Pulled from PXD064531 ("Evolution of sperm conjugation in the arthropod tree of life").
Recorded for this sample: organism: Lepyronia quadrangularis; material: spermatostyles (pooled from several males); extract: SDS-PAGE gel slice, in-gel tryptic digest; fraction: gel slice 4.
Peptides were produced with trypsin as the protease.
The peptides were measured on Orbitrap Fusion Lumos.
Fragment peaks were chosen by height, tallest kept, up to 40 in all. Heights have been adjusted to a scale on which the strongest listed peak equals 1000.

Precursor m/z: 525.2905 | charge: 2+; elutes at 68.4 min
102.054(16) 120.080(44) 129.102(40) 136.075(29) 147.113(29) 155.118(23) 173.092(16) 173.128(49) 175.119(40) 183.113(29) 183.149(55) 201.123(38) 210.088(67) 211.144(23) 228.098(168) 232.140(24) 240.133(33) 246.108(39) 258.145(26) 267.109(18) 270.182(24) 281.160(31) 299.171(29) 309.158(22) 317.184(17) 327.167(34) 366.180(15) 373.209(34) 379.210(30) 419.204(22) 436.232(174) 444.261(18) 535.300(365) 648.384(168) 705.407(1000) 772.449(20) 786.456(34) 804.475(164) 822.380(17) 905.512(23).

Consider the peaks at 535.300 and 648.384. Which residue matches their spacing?
The gap amounts to 113.084; the matching residue is leucine or isoleucine (L/I) at residue mass 113.084.

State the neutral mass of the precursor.
Neutral mass = 2 × (m/z − 1.00728) = 1048.566 Da.

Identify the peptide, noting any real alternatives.
#1 GSTVGLVGFGR (confidence 99%)

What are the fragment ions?
- 705.407: y7
- 535.300: y5
- 436.232: y4
- 228.098: b3-H2O
- 648.384: y6
- 804.475: y8
- 173.128: int(TV-CO)
- 120.080: imm. F
- 175.119: y1
- 246.108: b3
- 201.123: int(TV)
- 327.167: b4-H2O
- 240.133: int(TVG-H2O)
- 379.210: y3
- 183.113: int(TV-H2O)
- 258.145: int(TVG)
- 232.140: y2
- 270.182: int(VGL)
- 419.204: y4-NH3
- 444.261: y9-H2O++

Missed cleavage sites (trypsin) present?
The peptide contains none.

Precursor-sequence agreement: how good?
The error is -0.1 ppm relative to the theoretical m/z of 525.2905.

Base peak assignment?
m/z 705.407, ion y7, the last 7 residues (GLVGFGR), charge 1+.

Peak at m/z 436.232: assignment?
Identity of m/z 436.232: y4 - the last 4 residues (GFGR), charge 1+.